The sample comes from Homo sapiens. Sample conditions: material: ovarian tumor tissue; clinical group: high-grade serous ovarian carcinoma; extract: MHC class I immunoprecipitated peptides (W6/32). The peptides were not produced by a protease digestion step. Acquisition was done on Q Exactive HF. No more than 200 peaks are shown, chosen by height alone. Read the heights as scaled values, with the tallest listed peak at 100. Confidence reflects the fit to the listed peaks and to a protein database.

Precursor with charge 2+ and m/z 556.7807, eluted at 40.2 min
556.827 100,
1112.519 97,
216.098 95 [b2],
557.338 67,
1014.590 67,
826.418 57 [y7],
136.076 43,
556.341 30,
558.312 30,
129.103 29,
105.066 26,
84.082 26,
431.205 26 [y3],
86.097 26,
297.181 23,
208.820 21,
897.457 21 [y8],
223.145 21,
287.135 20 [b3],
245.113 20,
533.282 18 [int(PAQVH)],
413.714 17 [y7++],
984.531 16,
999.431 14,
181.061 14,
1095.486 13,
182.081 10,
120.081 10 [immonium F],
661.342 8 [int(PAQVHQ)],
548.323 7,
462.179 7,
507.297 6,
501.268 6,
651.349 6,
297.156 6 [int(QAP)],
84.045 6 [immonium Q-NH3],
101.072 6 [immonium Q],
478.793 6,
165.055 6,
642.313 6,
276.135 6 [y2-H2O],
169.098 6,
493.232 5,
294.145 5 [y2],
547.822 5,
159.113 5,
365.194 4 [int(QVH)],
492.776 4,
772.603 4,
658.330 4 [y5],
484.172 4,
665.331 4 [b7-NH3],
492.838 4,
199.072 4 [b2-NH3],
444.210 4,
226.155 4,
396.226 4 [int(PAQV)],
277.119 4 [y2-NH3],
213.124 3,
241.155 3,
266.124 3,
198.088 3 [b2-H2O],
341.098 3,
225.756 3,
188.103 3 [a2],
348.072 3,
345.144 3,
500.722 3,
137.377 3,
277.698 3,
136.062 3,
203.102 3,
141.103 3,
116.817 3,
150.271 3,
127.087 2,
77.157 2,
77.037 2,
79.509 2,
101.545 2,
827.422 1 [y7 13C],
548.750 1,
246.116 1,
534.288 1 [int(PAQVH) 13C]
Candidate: SQAPAQVHQF, confident, 99%
Intensity explained: 28%
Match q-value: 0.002
Source protein: Glucose-6-phosphatase 3 (G6PC3, Q9BUM1)
Protein positions: 91-100
Precursor neutral mass: 1111.547 Da
Stretches of unproven order: S1-Q2, P4-A5, Q6-V7, Q9-F10